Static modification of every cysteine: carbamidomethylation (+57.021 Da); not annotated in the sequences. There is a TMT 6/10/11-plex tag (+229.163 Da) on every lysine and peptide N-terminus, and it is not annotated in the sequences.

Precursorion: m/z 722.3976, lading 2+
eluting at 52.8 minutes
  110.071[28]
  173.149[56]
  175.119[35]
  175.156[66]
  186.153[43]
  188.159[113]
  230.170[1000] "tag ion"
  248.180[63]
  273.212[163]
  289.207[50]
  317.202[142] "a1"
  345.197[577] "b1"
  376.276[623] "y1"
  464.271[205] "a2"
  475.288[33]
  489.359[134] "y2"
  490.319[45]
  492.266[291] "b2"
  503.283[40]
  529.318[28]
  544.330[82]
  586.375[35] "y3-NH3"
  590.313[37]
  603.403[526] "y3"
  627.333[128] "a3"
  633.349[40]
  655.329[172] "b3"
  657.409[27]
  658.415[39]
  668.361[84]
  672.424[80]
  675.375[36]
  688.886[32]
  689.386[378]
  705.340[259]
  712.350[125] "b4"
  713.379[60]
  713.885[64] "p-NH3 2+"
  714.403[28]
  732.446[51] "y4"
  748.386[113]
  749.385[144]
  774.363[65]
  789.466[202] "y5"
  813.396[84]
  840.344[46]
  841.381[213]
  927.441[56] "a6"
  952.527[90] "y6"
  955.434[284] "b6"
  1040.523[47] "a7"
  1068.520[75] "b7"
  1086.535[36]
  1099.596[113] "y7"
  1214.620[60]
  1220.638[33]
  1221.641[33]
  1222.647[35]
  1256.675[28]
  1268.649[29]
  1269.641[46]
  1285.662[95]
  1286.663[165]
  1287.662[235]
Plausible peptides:
1. DFYGENIK [0.99]
Error: -0.3 ppm | Share of listed intensity explained: 59% | Backbone bonds with an ion: 7 of 7 | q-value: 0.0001

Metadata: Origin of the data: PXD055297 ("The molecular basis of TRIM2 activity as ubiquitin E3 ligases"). The study covers Homo sapiens and Mus musculus. Lysis, reduction/alkylation, SP3 trypsin digestion, TMT isobaric labelling, pooling, offline high pH reversed-phase fractionation; nanoLC C18 with DDA on Orbitrap Fusion Lumos, positive mode. The sample: method: TMT isobaric labelling, high pH reversed-phase fractionation, nanoLC-MS/MS DDA; fraction: fraction 11. Digestion of the proteins employed trypsin. Fragment ions were generated by HCD.